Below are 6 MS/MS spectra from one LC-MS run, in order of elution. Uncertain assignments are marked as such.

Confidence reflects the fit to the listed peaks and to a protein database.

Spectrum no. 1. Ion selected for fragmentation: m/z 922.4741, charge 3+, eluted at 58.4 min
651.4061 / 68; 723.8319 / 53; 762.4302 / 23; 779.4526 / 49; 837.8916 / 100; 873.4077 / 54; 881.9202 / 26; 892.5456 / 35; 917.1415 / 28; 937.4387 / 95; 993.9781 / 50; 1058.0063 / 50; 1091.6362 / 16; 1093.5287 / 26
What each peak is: y3 = 651.41, b9^2 = 723.83, y4-17 = 762.43, y4 = 779.45, b11^2 = 837.89, b12^2 = 873.41, y5 = 892.55, b13^2 = 937.44, b14^2 = 993.98, b15^2 = 1058.01, y7 = 1091.64, b16^2 = 1093.53
Matches:
1. (tmtpro)-ARQY(ph)TSPEEIDAQLQAEK(tmtpro) | probable
Explained intensity: 92%; Bonds covered: 7 of 17; Source protein: 28 kDa heat- and acid-stable phosphoprotein (PDAP1, Q13442); Species: Homo sapiens; Measured neutral mass: 2764.400 Da

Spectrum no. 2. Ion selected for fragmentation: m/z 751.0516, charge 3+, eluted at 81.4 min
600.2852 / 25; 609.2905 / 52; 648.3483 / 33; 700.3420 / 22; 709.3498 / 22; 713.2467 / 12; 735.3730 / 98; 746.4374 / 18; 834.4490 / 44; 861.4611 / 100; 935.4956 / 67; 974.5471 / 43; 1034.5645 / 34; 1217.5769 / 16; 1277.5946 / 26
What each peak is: y6 = 648.35, b5 = 746.44, y8 = 834.45, b6 = 861.46, y9 = 935.50, b7 = 974.55, y10 = 1034.56, b8 = 1217.58, y11 = 1277.59
Matches:
1. (tmtpro)-LSPGSDIY(ph)VTVSSMALAR | probable
Explained intensity: 62%; Bonds covered: 7 of 17; Source protein: Signal-induced proliferation-associated 1-like protein 1 (SIPA1L1, O43166); Species: Homo sapiens; Measured neutral mass: 2250.133 Da

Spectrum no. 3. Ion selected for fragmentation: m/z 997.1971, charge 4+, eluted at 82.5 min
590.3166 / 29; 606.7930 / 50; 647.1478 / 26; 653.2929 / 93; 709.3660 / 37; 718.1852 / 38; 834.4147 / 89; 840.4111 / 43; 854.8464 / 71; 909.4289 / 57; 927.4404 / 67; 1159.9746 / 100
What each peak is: y5 = 653.29, b4 = 709.37, b5 = 840.41, y13^2 = 854.85, b6-18 = 909.43, b6 = 927.44, y19^2 = 1159.97
Matches:
1. (tmtpro)-TSSEMSWVDLNIPDTPEAPPC(cam)Y(ph)MDVIPEDHR | uncertain
Measured neutral mass: 3984.759 Da

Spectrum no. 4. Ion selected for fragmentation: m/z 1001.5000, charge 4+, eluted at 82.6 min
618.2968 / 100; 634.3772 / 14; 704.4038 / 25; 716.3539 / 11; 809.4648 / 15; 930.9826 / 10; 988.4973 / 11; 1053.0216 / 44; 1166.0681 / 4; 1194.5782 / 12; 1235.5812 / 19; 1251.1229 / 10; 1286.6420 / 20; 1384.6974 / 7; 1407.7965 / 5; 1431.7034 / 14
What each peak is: y10^2 = 618.30, b3 = 634.38, b7^2 = 704.40, y12^2 = 716.35, b9^2 = 809.46, b10^2 = 930.98, b11^2 = 988.50, b12^2 = 1053.02, b14^2 = 1166.07, b15^2 = 1194.58, y10 = 1235.58, b16^2 = 1251.12, b17^2 = 1286.64, b19^2 = 1384.70, b7 = 1407.80, y12 = 1431.70
Matches:
1. (tmtpro)-LTDPK(tmtpro)EDPIY(ph)DEPEGLAPVPPQGLY(ph)DLPR | probable
Explained intensity: 100%; Bonds covered: 11 of 28; Source protein: Docking protein 1 (DOK1, Q99704); Species: Homo sapiens; Measured neutral mass: 4001.971 Da

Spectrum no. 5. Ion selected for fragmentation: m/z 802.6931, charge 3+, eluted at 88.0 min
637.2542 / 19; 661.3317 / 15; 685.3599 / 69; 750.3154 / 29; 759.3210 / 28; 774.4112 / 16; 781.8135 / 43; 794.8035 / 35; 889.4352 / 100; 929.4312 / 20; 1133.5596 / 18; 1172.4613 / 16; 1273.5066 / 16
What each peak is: y10^2 = 637.25, b2 = 661.33, y6 = 685.36, y12-18^2 = 750.32, y12^2 = 759.32, b3 = 774.41, b4 = 889.44, y8 = 929.43, b6 = 1133.56, y9 = 1172.46, y10 = 1273.51
Matches:
1. (tmtpro)-IY(ph)IDPFTY(ph)EDPNEAVR | probable
Explained intensity: 82%; Bonds covered: 7 of 15; Measured neutral mass: 2405.057 Da

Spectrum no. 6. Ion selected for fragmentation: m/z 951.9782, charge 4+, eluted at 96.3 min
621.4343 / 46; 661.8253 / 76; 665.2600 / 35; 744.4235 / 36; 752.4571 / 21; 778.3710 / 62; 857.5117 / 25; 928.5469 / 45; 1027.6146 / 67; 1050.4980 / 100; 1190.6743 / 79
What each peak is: y3 = 621.43, y8^2 = 661.83, b4 = 744.42, b5 = 857.51, b6 = 928.55, b7 = 1027.61, y14^2 = 1050.50, b8 = 1190.67
Matches:
1. (tmtpro)-NVPEIAVYPAFEAPPQY(ph)VLPTY(ph)EMAVK(tmtpro) | probable
Explained intensity: 80%; Bonds covered: 8 of 26; Source protein: Lysosomal-associated transmembrane protein 4A (LAPTM4A, Q15012); Species: Homo sapiens; Measured neutral mass: 3803.884 Da

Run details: Sample: Homo sapiens. Proteins were subjected to digestion with trypsin. These spectra were measured on Q Exactive.